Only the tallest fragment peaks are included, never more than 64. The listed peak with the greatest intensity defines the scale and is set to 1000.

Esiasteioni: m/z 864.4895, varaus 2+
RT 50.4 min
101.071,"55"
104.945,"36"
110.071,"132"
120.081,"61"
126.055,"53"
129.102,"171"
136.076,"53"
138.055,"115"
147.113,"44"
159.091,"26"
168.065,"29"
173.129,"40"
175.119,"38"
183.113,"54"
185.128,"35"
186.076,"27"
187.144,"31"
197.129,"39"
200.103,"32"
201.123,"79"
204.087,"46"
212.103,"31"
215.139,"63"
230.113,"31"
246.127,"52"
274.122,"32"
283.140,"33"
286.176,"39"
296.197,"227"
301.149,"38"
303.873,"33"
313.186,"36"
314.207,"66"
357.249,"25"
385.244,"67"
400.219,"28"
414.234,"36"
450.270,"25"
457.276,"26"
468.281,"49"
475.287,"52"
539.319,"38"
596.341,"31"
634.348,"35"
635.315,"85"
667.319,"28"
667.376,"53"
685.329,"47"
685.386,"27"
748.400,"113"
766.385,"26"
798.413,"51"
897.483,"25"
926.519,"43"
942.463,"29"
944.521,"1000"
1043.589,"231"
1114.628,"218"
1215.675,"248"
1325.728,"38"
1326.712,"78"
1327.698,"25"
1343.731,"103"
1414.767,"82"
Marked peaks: 147.113 [y1 +K], 475.287 [y5], 635.315 [y6 +C[Carbamidomethyl]], 748.400 [y7 +L], 944.521 [y9 +PV], 1043.589 [y10 +V], 1114.628 [y11 +A], 1215.675 [y12 +T], 1343.731 [y13 +Q], 1414.767 [y14 +A], 201.123 [b2 +VT], 314.207 [b3 +L], 385.244 [b4 +A], 685.386 [b7 +QTA], 129.102 [y1-H2O], 457.276 [y5-H2O], 926.519 [y9-H2O], 1325.728 [y13-H2O], 1326.712 [y13-NH3], 183.113 [b2-H2O], 296.197 [b3-H2O], 596.341 [b6-H2O], 667.376 [b7-H2O], 173.129 [a2], 357.249 [a4], 185.128 [int. LA], 187.144 [int. TL-CO], 197.129 [int. VP], 200.103 [int. AQ], 212.103 [int. QT-H2O], 215.139 [int. TL], 230.113 [int. QT], 246.127 [int. LC[Carbamidomethyl]-CO], 274.122 [int. LC[Carbamidomethyl]], 283.140 [int. AQT-H2O], 286.176 [int. TLA], 301.149 [int. AQT], 313.186 [int. LAQ], 400.219 [int. QTAV], 414.234 [int. TLAQ], 101.071 [imm. Q]
Sequences that fit: {"VTLAQTAVPVLC[Carbamidomethyl]GSALK": 0.99}
Molecular formula: C76H134N20O23S; Matched intensity: 79%; Protein's organism: Homo sapiens

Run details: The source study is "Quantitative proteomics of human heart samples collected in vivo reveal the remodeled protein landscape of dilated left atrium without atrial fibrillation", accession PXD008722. Source organism: Homo sapiens. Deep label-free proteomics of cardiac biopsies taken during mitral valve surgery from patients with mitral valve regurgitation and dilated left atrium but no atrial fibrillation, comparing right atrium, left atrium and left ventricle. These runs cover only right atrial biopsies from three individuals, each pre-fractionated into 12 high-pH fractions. Sample conditions: material: right atrium biopsy; clinical group: mitral valve regurgitation; fraction: 5. Proteolytic enzyme: trypsin. The mass spectrometer used was Q Exactive, with HCD as the fragmentation method.